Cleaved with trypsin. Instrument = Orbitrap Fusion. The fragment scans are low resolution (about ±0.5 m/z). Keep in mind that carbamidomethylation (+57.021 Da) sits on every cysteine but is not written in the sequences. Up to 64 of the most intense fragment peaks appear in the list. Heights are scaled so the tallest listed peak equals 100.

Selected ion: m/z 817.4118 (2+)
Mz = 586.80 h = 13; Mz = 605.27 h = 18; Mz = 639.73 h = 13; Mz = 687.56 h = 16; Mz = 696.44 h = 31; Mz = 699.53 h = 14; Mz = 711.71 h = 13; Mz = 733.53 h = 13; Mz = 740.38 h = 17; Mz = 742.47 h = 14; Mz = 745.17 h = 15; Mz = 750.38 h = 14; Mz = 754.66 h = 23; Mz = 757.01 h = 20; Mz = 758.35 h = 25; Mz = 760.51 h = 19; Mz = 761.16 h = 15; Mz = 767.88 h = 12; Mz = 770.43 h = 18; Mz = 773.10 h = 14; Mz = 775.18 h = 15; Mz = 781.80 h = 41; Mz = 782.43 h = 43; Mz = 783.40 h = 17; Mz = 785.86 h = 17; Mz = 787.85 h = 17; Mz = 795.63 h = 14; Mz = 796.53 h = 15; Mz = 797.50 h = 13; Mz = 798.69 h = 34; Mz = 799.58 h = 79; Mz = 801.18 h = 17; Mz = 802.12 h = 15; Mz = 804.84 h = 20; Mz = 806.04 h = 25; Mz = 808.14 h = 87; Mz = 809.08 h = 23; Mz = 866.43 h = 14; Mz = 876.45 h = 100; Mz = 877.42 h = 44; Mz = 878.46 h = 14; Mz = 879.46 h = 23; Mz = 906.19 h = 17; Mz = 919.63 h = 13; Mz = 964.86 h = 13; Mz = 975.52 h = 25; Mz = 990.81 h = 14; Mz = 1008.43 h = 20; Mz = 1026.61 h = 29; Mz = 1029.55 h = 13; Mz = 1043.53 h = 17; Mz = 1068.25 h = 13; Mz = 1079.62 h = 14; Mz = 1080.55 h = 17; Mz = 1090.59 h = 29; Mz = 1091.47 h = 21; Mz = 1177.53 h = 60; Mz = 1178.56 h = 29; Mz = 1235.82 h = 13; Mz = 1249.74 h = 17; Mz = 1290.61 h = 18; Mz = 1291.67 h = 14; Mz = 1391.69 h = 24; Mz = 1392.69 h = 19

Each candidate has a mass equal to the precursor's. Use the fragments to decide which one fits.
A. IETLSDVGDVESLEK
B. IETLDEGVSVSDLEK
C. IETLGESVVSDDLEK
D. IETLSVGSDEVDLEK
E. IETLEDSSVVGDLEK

(A)
How many b and y ions does each candidate match? 11 for A, 8 for B, 5 for C, 7 for D and 6 for E.

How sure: 0.99
Ion assignments: 605.27 y5; 696.44 y13++; 740.38 b7-H2O; 758.35 b7; 808.14 prec-H2O++; 876.45 y8; 877.42 y8 M+1; 975.52 y9; 1029.55 b10; 1090.59 y10; 1091.47 y10 M+1; 1177.53 y11; 1178.56 y11 M+1; 1290.61 y12; 1291.67 y12 M+1; 1391.69 y13; 1392.69 y13 M+1